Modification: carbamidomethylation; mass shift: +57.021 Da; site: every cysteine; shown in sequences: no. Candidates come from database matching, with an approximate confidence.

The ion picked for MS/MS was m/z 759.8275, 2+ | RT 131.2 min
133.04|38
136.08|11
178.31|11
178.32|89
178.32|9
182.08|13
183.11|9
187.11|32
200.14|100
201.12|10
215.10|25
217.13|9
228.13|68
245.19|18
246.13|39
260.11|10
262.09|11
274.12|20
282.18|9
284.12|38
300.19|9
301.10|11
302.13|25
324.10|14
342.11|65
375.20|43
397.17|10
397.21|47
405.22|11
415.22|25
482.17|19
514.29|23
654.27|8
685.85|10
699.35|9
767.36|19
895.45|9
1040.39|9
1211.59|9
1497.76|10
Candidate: N[Deamidated]VSLVMSDTAGTCY
How sure: 90%
Monoisotopic mass: 1517.6378 Da | Precursor mass error: +1.7 ppm | Share of listed intensity explained: 41% | Bonds covered: 6 of 13 | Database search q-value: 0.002 | Source protein: Immunoglobulin mu heavy chain (P0DOX6) | Taxon: Homo sapiens
Fragment assignments: y1 (182.08) | y2 (342.11) | b2 (215.10) | b3 (302.13) | b4 (415.22) | b5 (514.29) | y2-H2O (324.10) | y4-H2O (482.17) | b3-H2O (284.12) | b4-H2O (397.21) | a2 (187.11) | VSL-H2O internal (282.18) | VSL internal (300.19) | immonium C(cam) (133.04) | immonium Y (136.08)

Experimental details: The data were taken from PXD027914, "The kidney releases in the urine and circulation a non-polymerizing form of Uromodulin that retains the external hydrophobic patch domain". Taxon: Homo sapiens. The proteins were cleaved with chymotrypsin. Fragment ions were generated by HCD.